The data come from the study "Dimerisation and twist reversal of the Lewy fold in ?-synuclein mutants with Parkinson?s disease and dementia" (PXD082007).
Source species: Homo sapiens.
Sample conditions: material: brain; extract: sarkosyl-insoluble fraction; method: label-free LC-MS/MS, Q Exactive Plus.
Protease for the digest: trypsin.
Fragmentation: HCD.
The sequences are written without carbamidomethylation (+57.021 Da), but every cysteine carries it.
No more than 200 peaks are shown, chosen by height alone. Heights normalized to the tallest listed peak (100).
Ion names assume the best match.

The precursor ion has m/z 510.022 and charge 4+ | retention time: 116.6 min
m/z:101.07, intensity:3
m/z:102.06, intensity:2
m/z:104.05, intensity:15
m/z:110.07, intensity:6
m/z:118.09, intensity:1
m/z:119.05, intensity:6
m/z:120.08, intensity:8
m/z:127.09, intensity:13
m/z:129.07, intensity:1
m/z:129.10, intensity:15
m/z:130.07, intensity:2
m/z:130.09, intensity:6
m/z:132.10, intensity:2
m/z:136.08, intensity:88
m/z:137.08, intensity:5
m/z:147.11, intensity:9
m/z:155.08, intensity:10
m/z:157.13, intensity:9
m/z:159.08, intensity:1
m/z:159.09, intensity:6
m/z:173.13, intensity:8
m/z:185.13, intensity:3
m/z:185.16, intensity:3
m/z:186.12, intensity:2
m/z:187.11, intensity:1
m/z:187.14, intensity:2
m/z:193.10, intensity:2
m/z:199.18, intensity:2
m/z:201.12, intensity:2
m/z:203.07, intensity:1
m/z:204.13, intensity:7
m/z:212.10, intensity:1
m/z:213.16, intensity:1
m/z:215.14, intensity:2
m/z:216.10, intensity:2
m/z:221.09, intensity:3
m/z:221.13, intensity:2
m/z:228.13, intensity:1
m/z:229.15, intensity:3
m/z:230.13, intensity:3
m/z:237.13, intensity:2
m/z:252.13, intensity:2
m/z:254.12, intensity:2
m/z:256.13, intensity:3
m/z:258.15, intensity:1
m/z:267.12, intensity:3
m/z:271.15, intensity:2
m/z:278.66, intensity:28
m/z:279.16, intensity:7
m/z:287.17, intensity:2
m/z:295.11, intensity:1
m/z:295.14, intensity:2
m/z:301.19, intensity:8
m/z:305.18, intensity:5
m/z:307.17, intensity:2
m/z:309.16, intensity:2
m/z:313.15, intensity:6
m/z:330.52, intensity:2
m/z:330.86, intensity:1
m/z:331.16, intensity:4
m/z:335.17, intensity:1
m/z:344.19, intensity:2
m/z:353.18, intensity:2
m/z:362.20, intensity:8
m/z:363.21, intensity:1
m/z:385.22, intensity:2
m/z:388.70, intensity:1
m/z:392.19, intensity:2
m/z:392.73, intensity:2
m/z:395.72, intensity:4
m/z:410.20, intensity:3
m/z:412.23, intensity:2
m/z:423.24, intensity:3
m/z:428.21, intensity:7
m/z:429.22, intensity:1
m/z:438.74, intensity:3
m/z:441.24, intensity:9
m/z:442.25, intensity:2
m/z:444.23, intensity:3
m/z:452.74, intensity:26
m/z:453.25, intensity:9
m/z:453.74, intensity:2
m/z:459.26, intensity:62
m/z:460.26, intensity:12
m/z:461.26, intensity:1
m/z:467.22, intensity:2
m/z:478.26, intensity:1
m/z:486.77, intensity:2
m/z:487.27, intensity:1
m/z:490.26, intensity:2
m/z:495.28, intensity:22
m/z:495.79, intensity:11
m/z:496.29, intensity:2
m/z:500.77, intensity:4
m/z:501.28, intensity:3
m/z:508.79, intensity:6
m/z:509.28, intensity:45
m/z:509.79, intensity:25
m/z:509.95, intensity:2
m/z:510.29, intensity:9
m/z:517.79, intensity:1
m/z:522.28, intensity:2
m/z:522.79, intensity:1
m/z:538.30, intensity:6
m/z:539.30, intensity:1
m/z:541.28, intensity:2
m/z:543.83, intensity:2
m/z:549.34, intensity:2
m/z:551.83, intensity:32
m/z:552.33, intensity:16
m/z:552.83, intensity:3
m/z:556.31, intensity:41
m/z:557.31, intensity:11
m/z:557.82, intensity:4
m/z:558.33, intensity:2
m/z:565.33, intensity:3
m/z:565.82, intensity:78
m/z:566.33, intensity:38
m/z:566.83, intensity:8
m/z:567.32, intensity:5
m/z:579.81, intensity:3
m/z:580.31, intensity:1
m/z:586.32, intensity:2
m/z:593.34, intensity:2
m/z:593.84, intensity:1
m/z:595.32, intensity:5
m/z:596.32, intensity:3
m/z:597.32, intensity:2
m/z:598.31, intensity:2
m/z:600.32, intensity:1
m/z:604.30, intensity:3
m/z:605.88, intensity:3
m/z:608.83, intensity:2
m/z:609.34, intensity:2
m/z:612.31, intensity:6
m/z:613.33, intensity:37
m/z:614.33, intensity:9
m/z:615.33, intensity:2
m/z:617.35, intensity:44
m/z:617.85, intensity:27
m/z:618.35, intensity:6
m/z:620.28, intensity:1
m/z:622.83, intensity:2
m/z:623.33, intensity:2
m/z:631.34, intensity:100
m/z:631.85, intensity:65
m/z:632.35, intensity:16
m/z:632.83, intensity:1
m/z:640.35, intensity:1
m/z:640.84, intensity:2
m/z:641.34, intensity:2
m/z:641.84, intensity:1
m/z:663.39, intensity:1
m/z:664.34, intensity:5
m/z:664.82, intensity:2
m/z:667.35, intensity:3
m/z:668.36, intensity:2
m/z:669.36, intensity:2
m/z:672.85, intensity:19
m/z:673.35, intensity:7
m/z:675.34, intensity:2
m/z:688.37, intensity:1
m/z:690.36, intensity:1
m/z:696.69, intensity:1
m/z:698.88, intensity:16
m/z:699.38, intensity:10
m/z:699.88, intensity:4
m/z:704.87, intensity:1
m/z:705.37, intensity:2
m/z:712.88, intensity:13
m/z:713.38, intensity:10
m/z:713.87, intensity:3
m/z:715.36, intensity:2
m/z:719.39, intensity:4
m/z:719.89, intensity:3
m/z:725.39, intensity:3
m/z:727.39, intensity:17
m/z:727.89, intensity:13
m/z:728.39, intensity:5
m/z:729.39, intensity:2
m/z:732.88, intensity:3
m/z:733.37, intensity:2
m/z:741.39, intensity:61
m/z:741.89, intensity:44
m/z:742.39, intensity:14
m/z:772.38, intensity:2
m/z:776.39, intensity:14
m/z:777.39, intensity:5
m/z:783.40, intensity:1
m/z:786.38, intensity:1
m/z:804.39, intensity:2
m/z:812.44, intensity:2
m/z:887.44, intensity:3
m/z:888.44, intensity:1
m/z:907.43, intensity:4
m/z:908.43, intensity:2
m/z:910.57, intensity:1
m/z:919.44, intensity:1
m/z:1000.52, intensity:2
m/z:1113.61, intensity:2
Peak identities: {"631.34": "b10 2+", "136.08": "Y immonium", "565.82": "b9 2+", "631.85": "b10 2+ isotope", "459.26": "y5", "741.39": "b12 2+", "741.89": "b12 2+ isotope", "556.31": "y6", "566.33": "b9 2+ isotope", "613.33": "y7", "278.66": "y6 2+", "452.74": "b7 2+", "632.35": "b10 2+ 2nd isotope", "104.05": "M immonium", "129.10": "y1-H2O", "776.39": "y8", "742.39": "b12 2+ 2nd isotope", "127.09": "GP-CO internal", "712.88": "b11 2+", "460.26": "y5 isotope", "557.31": "y6 isotope", "713.38": "b11 2+ isotope", "155.08": "GP internal", "453.25": "b7 2+ isotope", "147.11": "y1", "441.24": "y5-H2O", "614.33": "y7 isotope", "362.20": "y4", "566.83": "b9 2+ 2nd isotope", "173.13": "SL-CO internal", "204.13": "y2", "279.16": "y6 2+ isotope", "313.15": "PGTG internal", "538.30": "y6-H2O", "130.09": "y1-NH3", "777.39": "y8 isotope", "305.18": "y3", "137.08": "Y immonium isotope", "567.32": "b9 2+ 3rd isotope", "595.32": "y7-H2O", "907.43": "y9", "500.77": "b8-NH3 2+", "395.72": "b6 2+", "732.88": "b12-NH3 2+", "444.23": "b7-NH3 2+", "256.13": "PGT internal", "267.12": "MY-CO internal", "221.09": "YG internal", "410.20": "PPGTG internal", "230.13": "y5 2+", "887.44": "b7-NH3", "344.19": "y4-H2O", "623.33": "b10-NH3 2+ isotope", "221.13": "y5-H2O 2+", "353.18": "PPGT internal", "186.12": "y2-H2O", "287.17": "y3-H2O", "201.12": "SL internal", "254.12": "b2-NH3", "1000.52": "b8-NH3", "622.83": "b10-NH3 2+", "271.15": "b2", "193.10": "YG-CO internal", "252.13": "GPP internal", "442.25": "y5-H2O isotope", "1113.61": "b9-NH3", "307.17": "y7 2+", "453.74": "b7 2+ 2nd isotope", "309.16": "b5-NH3 2+", "908.43": "y9 isotope", "216.10": "GTG internal", "363.21": "y4 isotope", "228.13": "NI internal", "388.70": "y8 2+", "888.44": "b7-NH3 isotope", "159.08": "GT internal", "295.11": "MY internal", "461.26": "y5 2nd isotope", "187.11": "y2-NH3", "539.30": "y6-H2O isotope"}
Top hit: NRSLYRNILMYGPPGTGK
Posterior probability: 99%
PTMs: none | Theoretical neutral mass: 2036.0626 Da | Share of listed intensity explained: 64% | Bond coverage: 12 of 17 | Protein match: ATPase family AAA domain-containing protein 3A (ATAD3A, Q9NVI7) | Protein positions: 341-358 | Protein's organism: Homo sapiens | Observed mass: 2036.059 Da | Order taken from the database: N1-R2, S3-R6